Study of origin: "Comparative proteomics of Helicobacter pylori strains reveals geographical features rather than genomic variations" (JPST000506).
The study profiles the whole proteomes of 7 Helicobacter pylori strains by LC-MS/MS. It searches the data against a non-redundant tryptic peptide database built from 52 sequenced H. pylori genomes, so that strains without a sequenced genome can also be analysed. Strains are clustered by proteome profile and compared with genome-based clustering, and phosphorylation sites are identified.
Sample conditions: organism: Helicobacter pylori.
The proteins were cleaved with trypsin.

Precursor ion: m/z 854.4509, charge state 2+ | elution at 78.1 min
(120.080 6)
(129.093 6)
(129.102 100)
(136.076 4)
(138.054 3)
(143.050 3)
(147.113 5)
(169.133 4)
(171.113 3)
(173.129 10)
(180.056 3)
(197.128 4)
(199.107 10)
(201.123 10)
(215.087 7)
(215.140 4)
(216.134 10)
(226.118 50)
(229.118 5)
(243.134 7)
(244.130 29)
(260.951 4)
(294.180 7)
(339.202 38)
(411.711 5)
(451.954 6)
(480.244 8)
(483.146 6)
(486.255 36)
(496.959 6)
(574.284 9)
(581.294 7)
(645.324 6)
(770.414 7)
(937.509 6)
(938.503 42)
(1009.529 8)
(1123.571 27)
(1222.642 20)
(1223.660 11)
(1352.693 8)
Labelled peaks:
ion	m/z
imm F	120.080
a1	129.102
y1	147.113
int(SL-CO)	173.129
int(LT-H2O)	197.128
int(SL)	201.123
int(LT)	215.140
a2	216.134
b2-H2O	226.118
int(EV)	229.118
int(LE)	243.134
b2	244.130
y2	294.180
b3-H2O	339.202
y4	480.244
b4	486.255
int(PFLTD)	574.284
y5	581.294
int(PFLTDA)	645.324
b7	770.414
y8	938.503
y9	1009.529
y10	1123.571
y11	1222.642
y11 iso1	1223.660
Candidate sequences:
#1 (cam)-VSLEVNAPFLTDAFK	75%
#2 something unlisted	25%
Observed mass: 1706.887 Da